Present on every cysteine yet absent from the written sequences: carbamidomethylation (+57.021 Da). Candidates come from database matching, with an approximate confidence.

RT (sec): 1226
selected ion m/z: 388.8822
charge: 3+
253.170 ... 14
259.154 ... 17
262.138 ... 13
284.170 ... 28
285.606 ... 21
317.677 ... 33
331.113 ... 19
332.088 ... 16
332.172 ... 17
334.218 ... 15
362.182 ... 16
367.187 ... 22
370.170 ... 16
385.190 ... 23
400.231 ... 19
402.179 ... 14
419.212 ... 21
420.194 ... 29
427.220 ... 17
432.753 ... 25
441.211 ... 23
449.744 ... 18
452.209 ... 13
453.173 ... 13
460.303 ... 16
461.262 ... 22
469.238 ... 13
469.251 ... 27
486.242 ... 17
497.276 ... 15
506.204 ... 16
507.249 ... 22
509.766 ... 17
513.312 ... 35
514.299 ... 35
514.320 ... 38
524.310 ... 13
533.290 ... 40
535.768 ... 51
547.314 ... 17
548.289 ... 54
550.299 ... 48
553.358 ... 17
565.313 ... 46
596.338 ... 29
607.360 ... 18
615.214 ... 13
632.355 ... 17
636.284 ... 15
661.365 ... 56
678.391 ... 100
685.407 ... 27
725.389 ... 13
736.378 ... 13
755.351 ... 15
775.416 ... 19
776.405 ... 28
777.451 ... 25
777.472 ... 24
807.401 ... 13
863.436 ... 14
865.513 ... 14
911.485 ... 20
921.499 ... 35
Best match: KDGSVIRFDK (0.99)
Theoretical neutral mass: 1163.6299 Da
Error: -4.4 ppm
Protein match: Large ribosomal subunit protein uL14 (rplN, B8H4E4)
Protein positions: 72-81
Observed mass: 1163.625 Da
Order not shown by the fragments: K1-D2, R7-F8
Peak assignments:
m/z 262.138: y2
m/z 370.170: b4-H2O
m/z 432.753: y7(2+)
m/z 461.262: y8(2+)
m/z 469.238: b5-H2O
m/z 509.766: b9(2+)
m/z 548.289: y4-NH3
m/z 565.313: y4
m/z 661.365: y5-NH3
m/z 678.391: y5
m/z 777.472: y6
m/z 921.499: y8

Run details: This one is from Caulobacter vibrioides NA1000. Conditions of this sample: strain: NA1000; material: whole cells. Cleaved with trypsin. The peptides were measured on timsTOF Pro.